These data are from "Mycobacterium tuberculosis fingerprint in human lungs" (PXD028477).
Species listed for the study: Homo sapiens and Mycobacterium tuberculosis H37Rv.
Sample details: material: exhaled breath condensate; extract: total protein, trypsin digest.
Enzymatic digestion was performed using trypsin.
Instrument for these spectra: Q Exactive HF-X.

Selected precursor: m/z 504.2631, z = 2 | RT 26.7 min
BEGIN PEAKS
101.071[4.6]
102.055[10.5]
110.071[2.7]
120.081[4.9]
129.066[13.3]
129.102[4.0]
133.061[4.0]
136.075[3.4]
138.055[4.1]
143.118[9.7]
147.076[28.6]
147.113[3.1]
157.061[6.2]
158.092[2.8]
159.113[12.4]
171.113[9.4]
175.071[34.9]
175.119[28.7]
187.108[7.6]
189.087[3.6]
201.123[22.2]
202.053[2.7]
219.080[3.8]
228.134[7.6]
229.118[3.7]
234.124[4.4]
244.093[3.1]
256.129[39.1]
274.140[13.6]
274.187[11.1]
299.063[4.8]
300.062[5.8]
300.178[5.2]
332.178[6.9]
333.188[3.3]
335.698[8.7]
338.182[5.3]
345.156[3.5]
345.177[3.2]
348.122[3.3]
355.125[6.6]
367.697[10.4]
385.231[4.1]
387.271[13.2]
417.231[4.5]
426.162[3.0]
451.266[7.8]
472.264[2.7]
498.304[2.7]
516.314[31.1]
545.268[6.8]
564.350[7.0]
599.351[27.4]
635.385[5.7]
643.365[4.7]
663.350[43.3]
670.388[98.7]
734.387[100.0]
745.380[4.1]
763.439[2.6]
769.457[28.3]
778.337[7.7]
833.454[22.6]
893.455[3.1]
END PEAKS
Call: SSVAM[+15.9949]ELVR, probability 99%
Cleavages seen: 7 of 8; From protein: ESX-3 secretion system protein EccA3 (eccA3, P9WPI3)
Fragment assignments: 102.06 = immonium E, 143.12 = int. VA-CO, 147.08 = a2, 157.06 = b2-H2O, 158.09 = y1-NH3, 159.11 = int. SV-CO, 171.11 = int. VA, 175.07 = b2, 175.12 = y1, 187.11 = int. SV, 219.08 = int. AM[+15.9949], 256.13 = b3-H2O, 274.14 = b3, 274.19 = y2, 300.18 = y5-CH4SO 2+, 332.18 = y5 2+, 335.70 = y6-CH4SO 2+, 345.18 = b4, 348.12 = int. AM[+15.9949]E, 367.70 = y6 2+, 385.23 = y7-CH4SO 2+, 387.27 = y3, 417.23 = y7 2+, 472.26 = p-CH4SO 2+, 498.30 = y4-H2O, 516.31 = y4, 599.35 = y5-CH4SO, 663.35 = y5, 670.39 = y6-CH4SO, 734.39 = y6, 769.46 = y7-CH4SO, 833.45 = y7